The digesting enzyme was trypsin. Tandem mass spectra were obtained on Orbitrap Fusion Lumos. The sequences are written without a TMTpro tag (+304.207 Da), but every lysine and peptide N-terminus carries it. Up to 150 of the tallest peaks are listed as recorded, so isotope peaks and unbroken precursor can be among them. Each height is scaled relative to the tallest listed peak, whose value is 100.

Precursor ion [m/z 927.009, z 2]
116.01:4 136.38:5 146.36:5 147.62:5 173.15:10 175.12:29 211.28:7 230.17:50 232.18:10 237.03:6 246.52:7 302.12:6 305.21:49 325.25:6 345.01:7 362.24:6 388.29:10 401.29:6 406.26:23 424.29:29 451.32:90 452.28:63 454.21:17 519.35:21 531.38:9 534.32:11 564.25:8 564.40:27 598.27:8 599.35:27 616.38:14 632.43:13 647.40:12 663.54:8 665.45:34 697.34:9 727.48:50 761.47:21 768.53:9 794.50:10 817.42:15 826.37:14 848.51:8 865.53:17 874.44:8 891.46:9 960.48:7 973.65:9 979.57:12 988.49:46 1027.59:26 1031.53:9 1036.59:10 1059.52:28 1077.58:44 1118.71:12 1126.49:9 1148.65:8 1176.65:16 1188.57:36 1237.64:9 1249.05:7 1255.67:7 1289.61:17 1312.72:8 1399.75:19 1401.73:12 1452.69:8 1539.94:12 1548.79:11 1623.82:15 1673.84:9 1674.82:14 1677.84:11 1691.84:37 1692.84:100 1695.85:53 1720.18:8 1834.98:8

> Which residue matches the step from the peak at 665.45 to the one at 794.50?
It works out to 129.05, which fits glutamate (E) (residue mass 129.04).

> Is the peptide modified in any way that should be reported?
Yes - dioxidation on W3.

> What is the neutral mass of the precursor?
That works out to 1852.003 Da: (m/z − 1.00728) × 2.

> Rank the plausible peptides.
1. FFW[Dioxidation]GNAETLK - 90%

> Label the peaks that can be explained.
305.21: cleaved tag, 424.29: a1, 451.32: y1, 452.28: b1, 564.40: y2, 599.35: b2, 665.45: y3, 794.50: y4, 817.42: b3, 848.51: y5-NH3, 865.53: y5, 874.44: b4, 979.57: y6, 988.49: b5, 1031.53: a6, 1036.59: y7, 1059.52: b6, 1188.57: b7, 1237.64: y8-NH3, 1289.61: b8, 1401.73: y9

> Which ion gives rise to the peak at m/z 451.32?
m/z 451.32 corresponds to y1, i.e. the last residue (K), charge 1+.

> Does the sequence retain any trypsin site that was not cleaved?
Zero missed sites.

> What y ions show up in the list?
y1, y2, y3, y4, y5, y6, y7 and y9.

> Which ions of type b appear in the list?
b1, b2, b3, b4, b5, b6, b7 and b8.